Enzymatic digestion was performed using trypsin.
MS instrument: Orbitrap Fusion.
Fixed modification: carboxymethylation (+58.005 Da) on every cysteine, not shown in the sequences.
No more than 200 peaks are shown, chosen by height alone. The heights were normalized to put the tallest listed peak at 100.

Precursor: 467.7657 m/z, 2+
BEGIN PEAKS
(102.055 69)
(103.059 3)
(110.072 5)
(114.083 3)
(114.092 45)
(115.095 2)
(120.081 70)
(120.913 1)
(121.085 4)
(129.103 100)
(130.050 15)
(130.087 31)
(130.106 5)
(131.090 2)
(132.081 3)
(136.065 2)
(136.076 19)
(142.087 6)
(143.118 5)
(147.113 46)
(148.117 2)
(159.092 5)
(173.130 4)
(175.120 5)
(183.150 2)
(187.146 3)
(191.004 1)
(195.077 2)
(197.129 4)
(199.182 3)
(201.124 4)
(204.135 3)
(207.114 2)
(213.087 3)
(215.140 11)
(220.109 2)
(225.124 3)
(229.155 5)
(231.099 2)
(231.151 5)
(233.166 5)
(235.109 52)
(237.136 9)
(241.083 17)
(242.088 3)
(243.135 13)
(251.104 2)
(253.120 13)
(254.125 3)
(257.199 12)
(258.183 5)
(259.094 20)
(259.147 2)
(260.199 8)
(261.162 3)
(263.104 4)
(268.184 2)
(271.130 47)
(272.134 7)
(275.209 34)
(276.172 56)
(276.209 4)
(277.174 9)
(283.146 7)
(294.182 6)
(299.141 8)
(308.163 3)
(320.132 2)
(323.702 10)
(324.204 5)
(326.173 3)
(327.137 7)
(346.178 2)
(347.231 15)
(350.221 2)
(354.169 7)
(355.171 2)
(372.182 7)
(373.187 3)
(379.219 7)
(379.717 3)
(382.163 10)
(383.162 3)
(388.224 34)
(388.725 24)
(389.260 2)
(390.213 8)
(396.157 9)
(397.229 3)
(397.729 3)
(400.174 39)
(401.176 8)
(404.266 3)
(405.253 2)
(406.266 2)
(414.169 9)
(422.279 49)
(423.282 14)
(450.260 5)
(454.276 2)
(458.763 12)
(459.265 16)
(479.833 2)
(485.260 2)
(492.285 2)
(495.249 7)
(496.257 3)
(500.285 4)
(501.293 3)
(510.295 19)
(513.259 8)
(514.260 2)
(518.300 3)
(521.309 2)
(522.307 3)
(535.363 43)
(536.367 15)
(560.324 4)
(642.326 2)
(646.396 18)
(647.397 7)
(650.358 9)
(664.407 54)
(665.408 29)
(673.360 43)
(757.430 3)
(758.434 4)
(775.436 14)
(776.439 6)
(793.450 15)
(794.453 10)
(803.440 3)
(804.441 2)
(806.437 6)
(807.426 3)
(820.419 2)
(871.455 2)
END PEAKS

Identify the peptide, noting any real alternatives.
[+27.9949]-IEEIFKK
Estimated confidence: strong

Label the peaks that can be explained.
147.113 = y1; 275.209 = y2; 422.279 = y3; 535.363 = y4; 268.184 = y4²⁺; 664.407 = y5; 793.450 = y6; 397.229 = y6²⁺; 142.087 = b1; 271.130 = b2; 400.174 = b3; 513.259 = b4; 129.103 = y1-H2O; 130.087 = y1-NH3; 257.199 = y2-H2O; 258.183 = y2-NH3; 404.266 = y3-H2O; 405.253 = y3-NH3; 646.396 = y5-H2O; 323.702 = y5-H2O²⁺; 775.436 = y6-H2O; 388.224 = y6-H2O²⁺; 253.120 = b2-H2O; 382.163 = b3-H2O; 495.249 = b4-H2O; 114.092 = a1; 243.135 = a2; 372.182 = a3; 485.260 = a4; 458.763 = prec-H2O²⁺; 231.099 = internal EE-CO; 233.166 = internal IF-CO; 241.083 = internal EE-H2O; 259.094 = internal EE; 261.162 = internal IF; 276.172 = internal FK; 389.260 = internal IFK; 518.300 = internal EIFK; 102.055 = Imm-E; 120.081 = Imm-F; 103.059 = Imm-E isotope; 115.095 = a1 isotope; 121.085 = Imm-F isotope; 130.106 = y1-H2O isotope; 131.090 = y1-NH3 isotope; 148.117 = y1 isotope; 242.088 = internal EE-H2O isotope; 254.125 = b2-H2O isotope; 272.134 = b2 isotope; 277.174 = internal FK isotope; 324.204 = y5-H2O²⁺ isotope; 373.187 = a3 isotope; 383.162 = b3-H2O isotope; 388.725 = y6-H2O²⁺ isotope; 397.729 = y6²⁺ isotope; 401.176 = b3 isotope; 423.282 = y3 isotope; 496.257 = b4-H2O isotope; 514.260 = b4 isotope; 536.367 = y4 isotope; 647.397 = y5-H2O isotope; 665.408 = y5 isotope; 776.439 = y6-H2O isotope; 794.453 = y6 isotope

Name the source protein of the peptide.
Creatine kinase M-type (CKM, Q5XLD3), residues 260 to 266 (not unique: other genes encoding it, 1).

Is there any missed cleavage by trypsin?
1 missed, following K6.

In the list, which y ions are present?
y1, y2, y3, y4, y5 and y6.

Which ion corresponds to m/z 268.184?
m/z 268.184 is labelled y4²⁺, which refers to the last 4 residues (IFKK), charge 2+.